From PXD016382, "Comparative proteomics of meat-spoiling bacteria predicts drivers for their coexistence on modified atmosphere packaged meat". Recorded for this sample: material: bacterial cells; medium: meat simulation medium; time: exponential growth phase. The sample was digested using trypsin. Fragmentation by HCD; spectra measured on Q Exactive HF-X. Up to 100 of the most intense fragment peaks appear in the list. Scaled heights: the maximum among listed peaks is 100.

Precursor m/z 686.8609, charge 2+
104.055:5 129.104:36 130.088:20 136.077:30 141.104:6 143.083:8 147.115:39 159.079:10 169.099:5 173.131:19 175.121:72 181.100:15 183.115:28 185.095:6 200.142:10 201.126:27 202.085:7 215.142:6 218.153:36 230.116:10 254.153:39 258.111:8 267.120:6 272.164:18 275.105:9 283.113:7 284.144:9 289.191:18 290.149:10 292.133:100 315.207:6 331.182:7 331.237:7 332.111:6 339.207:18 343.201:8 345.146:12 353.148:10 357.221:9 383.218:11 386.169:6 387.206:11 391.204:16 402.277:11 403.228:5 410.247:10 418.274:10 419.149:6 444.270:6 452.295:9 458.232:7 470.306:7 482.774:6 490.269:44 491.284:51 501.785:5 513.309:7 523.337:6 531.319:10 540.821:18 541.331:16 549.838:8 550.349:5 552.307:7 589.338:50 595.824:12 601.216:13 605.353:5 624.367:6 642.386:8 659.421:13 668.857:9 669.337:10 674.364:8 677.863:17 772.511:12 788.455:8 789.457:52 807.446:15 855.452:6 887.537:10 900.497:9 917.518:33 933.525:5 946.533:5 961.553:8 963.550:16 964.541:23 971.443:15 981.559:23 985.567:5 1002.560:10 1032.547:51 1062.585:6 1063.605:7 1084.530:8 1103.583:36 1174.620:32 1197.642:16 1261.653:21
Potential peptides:
  [Gln->pyro-Glu]-QASTDDLKEIAAK (confidence 0.99)
Calculated mass: 1371.6882 Da | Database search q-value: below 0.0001 | Precursor neutral mass: 1371.707 Da | Residues whose order the peaks leave open: Q1-A2
Interpreted peaks: y1+ (147.115); y1-H2O+ (129.104); y2+ (218.153); y2-NH3+ (201.126); y1-NH3+ (130.088); y3-NH3+ (272.164); y3+ (289.191); prec-H2O++ (677.863); b9+ (971.443); y6+ (659.421); b6+ (601.216); y11++ (595.824); y7+ (772.511); y4+ (402.277); y9+ (1002.560); b4-H2O+ (353.148); y8+ (887.537); y5+ (531.319); y2-H2O+ (200.142); int(DLK) (357.221); b10+ (1084.530); y6-NH3+ (642.386); y10++ (552.307); y5-H2O+ (513.309); y8++ (444.270); int(TDD) (332.111); int(STDD) (419.149); y9++ (501.785)